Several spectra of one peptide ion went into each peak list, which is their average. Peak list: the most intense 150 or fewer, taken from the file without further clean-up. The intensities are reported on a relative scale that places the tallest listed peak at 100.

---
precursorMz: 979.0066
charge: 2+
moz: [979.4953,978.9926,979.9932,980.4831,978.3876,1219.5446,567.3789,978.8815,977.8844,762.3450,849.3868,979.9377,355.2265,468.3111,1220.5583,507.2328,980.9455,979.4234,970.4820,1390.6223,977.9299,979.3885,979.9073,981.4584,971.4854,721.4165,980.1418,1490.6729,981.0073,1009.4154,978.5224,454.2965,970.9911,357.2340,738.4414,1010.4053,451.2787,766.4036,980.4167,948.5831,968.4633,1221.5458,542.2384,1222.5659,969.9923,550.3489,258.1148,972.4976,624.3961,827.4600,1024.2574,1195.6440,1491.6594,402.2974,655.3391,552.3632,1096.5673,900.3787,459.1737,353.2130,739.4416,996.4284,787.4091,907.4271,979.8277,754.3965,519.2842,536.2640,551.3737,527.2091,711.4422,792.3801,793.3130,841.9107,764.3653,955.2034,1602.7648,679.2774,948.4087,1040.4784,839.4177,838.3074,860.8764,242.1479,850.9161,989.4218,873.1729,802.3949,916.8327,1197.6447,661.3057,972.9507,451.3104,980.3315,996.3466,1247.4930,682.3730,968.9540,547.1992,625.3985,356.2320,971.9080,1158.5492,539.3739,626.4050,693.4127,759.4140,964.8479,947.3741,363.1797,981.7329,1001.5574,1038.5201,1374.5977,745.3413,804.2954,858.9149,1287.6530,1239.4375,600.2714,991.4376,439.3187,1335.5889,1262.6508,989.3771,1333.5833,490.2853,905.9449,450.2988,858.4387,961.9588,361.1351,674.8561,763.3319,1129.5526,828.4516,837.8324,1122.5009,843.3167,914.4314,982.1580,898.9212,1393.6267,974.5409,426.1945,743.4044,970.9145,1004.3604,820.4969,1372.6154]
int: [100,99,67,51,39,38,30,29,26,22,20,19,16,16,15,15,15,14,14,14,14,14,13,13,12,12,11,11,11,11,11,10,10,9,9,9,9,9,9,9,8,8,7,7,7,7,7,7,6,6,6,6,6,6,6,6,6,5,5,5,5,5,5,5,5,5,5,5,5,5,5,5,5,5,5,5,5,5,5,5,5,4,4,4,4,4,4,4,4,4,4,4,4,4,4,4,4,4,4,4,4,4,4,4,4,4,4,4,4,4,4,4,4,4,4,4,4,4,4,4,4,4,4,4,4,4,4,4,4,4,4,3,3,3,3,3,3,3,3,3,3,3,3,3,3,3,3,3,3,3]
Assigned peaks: 242.15 (b2); 355.23 (b3); 356.23 (b3 13C); 361.14 (int GSSE); 363.18 (y3); 439.32 (int LILV); 450.30 (b4-H2O); 451.28 (b4-NH3); 468.31 (b4); 507.23 (y5); 550.35 (b5-NH3); 567.38 (b5); 624.40 (b6); 625.40 (b6 13C); 721.42 (b7-NH3); 738.44 (b7); 739.44 (b7 13C); 745.34 (y15²⁺); 762.35 (y8); 849.39 (y9); 858.44 (y17²⁺); 905.94 (y18-H2O²⁺); 948.58 (b9); 969.99 (p-H2O²⁺); 970.48 (p-NH3²⁺); 970.99 (p-NH3²⁺ 13C); 971.49 (p-NH3²⁺ 13C2); 978.99 (p²⁺); 979.50 (p²⁺ 13C); 1009.42 (y10); 1010.41 (y10 13C); 1122.50 (y11); 1195.64 (b11); 1219.54 (y12); 1220.56 (y12 13C); 1221.55 (y12 13C2); 1222.57 (y12 13C3); 1333.58 (y13); 1372.62 (y14-H2O); 1390.62 (y14); 1602.76 (y16)
Call: QLILVGNPIC[+57.0215]SPGTGSSEK
Estimated probability: 99%
PTMs: carbamidomethylation on C10
Molecular formula: C83H141N23O29S
Calculated monoisotopic mass: 1955.9986 Da
Bond coverage: 12 of 18
Order not fixed by the main ion series: Q1-L2, P12-T14, G15-S16, S17-K19

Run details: The sample originates from Zea mays. MS2 fragmentation method: CID.